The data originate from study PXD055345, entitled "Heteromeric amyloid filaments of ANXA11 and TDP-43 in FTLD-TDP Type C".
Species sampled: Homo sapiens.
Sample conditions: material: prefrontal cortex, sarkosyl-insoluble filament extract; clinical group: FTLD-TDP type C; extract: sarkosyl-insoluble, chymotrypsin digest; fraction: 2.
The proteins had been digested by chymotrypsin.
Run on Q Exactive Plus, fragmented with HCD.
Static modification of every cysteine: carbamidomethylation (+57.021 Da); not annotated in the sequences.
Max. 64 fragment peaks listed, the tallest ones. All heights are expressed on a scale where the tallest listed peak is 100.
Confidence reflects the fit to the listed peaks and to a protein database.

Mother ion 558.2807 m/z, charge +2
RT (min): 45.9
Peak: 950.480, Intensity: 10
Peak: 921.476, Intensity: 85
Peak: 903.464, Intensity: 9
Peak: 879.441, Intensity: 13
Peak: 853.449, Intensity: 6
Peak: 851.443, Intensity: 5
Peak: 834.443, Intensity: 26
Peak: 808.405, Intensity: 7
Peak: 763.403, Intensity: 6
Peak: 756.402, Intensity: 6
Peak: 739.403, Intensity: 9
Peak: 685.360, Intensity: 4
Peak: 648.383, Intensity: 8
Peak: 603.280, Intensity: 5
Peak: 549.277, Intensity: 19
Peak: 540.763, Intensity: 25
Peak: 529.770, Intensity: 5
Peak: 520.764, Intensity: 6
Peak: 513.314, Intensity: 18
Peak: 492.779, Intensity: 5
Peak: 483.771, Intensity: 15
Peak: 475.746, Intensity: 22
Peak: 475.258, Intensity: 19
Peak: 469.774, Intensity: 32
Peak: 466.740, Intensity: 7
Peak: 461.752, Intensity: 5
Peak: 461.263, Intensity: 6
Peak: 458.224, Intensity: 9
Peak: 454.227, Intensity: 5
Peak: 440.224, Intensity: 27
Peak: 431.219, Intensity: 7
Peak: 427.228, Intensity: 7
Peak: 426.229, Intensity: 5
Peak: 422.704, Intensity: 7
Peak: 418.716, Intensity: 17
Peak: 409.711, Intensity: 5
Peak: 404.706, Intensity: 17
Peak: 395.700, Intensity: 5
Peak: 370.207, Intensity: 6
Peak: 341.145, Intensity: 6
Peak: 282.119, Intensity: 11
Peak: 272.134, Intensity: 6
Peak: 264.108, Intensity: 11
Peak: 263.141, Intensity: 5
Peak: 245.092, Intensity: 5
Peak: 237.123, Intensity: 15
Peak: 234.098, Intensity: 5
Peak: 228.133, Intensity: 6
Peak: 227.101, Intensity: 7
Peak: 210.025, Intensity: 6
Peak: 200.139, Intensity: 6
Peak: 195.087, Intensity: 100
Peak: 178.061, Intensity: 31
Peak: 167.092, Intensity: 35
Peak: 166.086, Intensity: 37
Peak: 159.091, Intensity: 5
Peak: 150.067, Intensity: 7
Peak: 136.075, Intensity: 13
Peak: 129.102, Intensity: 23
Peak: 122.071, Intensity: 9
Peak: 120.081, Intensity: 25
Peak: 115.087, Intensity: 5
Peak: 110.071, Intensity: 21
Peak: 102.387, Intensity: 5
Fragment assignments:
- 166.086: y_1
- 237.123: y_2
- 648.383: y_6
- 763.403: y_7
- 834.443: y_8
- 921.476: y_9
- 529.770: y_10 2+
- 195.087: b_2
- 282.119: b_3
- 808.405: b_8
- 404.706: b_8 2+
- 879.441: b_9
- 440.224: b_9 2+
- 950.480: b_10
- 475.746: b_10 2+
- 903.464: y_9-H2O
- 520.764: y_10-H2O 2+
- 264.108: b_3-H2O
- 395.700: b_8-H2O 2+
- 431.219: b_9-H2O 2+
- 466.740: b_10-H2O 2+
- 167.092: a_2
- 851.443: a_9
- 549.277: precursor-H2O 2+
- 272.134: internal DR
- 110.071: H immonium
- 120.081: F immonium
Leading candidate: GHSADRLAAAF
How sure: 0.99
Molecular formula: C48H74N16O15; Protein's organism: Homo sapiens; Peptide ends: one end was not made by the enzyme; Residues whose order the peaks leave open: R6-A8